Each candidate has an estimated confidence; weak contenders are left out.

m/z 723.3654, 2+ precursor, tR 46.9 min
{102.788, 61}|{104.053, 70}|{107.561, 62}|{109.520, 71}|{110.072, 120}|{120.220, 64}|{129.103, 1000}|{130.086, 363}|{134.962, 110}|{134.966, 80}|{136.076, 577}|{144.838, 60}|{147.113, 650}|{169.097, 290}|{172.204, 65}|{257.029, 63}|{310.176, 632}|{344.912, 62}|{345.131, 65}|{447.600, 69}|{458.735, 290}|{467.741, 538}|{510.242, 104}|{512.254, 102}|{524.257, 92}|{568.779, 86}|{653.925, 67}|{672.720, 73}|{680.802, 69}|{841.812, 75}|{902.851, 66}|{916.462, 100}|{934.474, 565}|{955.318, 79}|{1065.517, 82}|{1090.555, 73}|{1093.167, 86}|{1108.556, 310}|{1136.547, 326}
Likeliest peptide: ESHRLPVDMAYK [90%]
Cleavages seen: 5 of 11
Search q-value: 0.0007
Taxon: Mus musculus
Labelled peaks: 104.053 [imm M] | 110.072 [imm H] | 129.103 [y1-H2O] | 130.086 [y1-NH3] | 136.076 [imm Y] | 147.113 [y1] | 310.176 [y2] | 458.735 [b8-H2O++] | 467.741 [b8++] | 510.242 [b4] | 512.254 [y4] | 524.257 [b9-H2O++] | 568.779 [b10++] | 916.462 [b8-H2O] | 934.474 [b8] | 1065.517 [b9] | 1108.556 [a10] | 1136.547 [b10]

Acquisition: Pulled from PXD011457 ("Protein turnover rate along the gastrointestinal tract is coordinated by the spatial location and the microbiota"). Biological source: Mus musculus. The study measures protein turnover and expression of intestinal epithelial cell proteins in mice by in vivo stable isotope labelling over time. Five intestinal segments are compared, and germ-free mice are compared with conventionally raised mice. The sample: fraction: SAX fraction pH 11. Digest: trypsin. Method used for fragmentation: HCD.